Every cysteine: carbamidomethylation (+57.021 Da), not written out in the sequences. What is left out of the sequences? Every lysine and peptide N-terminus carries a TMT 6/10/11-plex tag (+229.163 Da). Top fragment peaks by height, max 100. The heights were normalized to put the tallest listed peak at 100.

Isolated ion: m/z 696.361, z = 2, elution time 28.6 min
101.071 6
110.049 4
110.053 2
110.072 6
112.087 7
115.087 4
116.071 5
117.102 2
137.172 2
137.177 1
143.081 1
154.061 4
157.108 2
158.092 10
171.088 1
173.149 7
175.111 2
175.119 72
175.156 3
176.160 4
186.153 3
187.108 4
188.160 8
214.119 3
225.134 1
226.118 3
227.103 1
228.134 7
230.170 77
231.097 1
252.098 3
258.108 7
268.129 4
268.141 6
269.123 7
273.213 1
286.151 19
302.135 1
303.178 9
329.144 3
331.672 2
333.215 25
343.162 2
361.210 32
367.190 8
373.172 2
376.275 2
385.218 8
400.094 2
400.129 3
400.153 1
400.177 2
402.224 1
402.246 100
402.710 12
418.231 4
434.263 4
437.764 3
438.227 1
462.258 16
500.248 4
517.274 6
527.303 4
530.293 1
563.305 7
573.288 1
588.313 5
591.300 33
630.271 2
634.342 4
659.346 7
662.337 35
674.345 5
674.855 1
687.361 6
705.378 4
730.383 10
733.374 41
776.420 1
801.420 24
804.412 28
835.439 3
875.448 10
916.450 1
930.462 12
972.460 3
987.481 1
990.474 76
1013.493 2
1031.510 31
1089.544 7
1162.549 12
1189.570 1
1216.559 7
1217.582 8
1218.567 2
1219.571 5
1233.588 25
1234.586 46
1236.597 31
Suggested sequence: MTEAAAADVQR [firm]
Formula: C54[13C]4H99N16[15N]O20S
Intensity explained: 73%
Bonds covered: 10 of 10
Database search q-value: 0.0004
Organism: Rattus norvegicus
Measured neutral mass: 1390.707 Da
Residues whose order the peaks leave open: none
Peak annotations:
m/z 101.071: imm Q
m/z 112.087: imm R-NH3
m/z 115.087: internal AA-CO
m/z 143.081: internal AA
m/z 157.108: y1-H2O
m/z 158.092: y1-NH3
m/z 175.119: y1
m/z 214.119: internal AAA
m/z 228.134: internal VQ
m/z 230.170: cleaved tag
m/z 231.097: internal TE
m/z 258.108: internal AAD
m/z 286.151: y2-NH3
m/z 302.135: internal TEA
m/z 303.178: y2
m/z 329.144: internal AAAD
m/z 333.215: a1
m/z 343.162: internal DVQ
m/z 361.210: b1
m/z 373.172: internal TEAA
m/z 385.218: y3-NH3
m/z 402.246: y3
m/z 434.263: a2
m/z 462.258: b2
m/z 500.248: y4-NH3
m/z 517.274: y4
m/z 563.305: a3
m/z 573.288: b3-H2O
m/z 588.313: y5
m/z 591.300: b3
m/z 634.342: a4
m/z 659.346: y6
m/z 662.337: b4
m/z 687.361: parent-H2O++
m/z 705.378: a5
m/z 730.383: y7
m/z 733.374: b5
m/z 776.420: a6
m/z 801.420: y8
m/z 804.412: b6
m/z 875.448: b7
m/z 930.462: y9
m/z 972.460: b8-H2O
m/z 990.474: b8
m/z 1013.493: y10-H2O
m/z 1031.510: y10
m/z 1089.544: b9

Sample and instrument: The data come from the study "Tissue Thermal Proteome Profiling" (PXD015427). Source species: Rattus norvegicus. Proteins were subjected to digestion with trypsin. The fragmentation method was HCD, and the measurements were made on Q Exactive.